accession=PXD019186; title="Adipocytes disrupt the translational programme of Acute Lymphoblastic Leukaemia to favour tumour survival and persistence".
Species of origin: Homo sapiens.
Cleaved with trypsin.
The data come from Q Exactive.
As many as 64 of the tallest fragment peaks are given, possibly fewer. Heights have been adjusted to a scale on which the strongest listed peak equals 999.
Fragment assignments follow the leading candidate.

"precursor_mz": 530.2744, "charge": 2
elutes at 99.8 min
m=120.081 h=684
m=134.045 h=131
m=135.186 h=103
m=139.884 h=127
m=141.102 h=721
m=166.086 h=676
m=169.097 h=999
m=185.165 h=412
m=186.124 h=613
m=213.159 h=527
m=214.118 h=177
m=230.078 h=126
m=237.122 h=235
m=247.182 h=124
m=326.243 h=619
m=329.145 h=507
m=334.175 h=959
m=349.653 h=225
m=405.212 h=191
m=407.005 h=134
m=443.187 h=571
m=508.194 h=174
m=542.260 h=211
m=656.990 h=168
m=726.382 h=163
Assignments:
| m/z | ion |
|---|---|
| 166.09 | y1 |
| 237.12 | y2 |
| 334.18 | y3 |
| 405.21 | y4 |
| 214.12 | b2 |
| 443.19 | b4 |
| 542.26 | b5 |
| 726.38 | b7 |
| 186.12 | a2 |
| 141.10 | int. AP-CO |
| 169.10 | int. AP |
| 185.17 | int. VI-CO |
| 213.16 | int. VI |
| 230.08 | int. ND |
| 329.15 | int. VND |
| 120.08 | immonium F |
Sequences that fit:
1. NVNDVIAPAF (confidence 99%)
Elemental formula: C48H74N12O15
From protein: Enolase 1 (ENO1, P00924)
Residues: 68-77
Protein's organism: Saccharomyces cerevisiae
Measured neutral mass: 1058.534 Da
Termini: one end was not made by the enzyme